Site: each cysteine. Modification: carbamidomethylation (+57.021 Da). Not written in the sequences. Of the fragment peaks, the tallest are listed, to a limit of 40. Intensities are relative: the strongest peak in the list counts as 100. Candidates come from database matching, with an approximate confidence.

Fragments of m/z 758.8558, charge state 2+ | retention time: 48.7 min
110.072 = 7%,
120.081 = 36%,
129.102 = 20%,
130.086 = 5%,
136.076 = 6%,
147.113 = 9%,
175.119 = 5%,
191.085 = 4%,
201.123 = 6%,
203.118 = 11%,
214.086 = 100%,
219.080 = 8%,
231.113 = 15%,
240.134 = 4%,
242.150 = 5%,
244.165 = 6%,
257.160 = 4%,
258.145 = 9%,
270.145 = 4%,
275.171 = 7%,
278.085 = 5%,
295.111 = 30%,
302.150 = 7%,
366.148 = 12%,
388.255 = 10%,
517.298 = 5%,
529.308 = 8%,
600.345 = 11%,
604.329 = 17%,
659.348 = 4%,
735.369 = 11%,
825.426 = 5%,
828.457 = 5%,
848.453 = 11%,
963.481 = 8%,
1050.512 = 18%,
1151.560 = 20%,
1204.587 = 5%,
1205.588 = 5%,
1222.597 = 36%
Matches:
- FM[+15.9949]ATSDLMSELQK (99%)
Mods: oxidation on M2
Explained intensity: 63%
Bond coverage: 11 of 12
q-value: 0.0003
From protein: Cullin-associated NEDD8-dissociated protein 2 (CAND2, O75155)
Species: Homo sapiens
Stretches of unproven order: F1-M2
Identified fragments:
120.081 → imm. F
1222.597 → y11
295.111 → b2
129.102 → y1-18
1151.560 → y10
1050.512 → y9
604.329 → y5
231.113 → b2-64
366.148 → b3
735.369 → y6
848.453 → y7
388.255 → y3
258.145 → y2-17
147.113 → y1
963.481 → y8
219.080 → int M[+15.9949]A
275.171 → y2
302.150 → b3-64
517.298 → y4
130.086 → y1-17
242.150 → int LQ
1205.588 → y11-18 iso1
1204.587 → y11-18
257.160 → y2-18
191.085 → int M[+15.9949]A-28

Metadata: The biological source of the sample is Homo sapiens. Recorded for this sample: material: right atrium biopsy; clinical group: mitral valve regurgitation; fraction: 1. Proteins were digested with trypsin. Mass spectrometer Q Exactive, fragmentation HCD.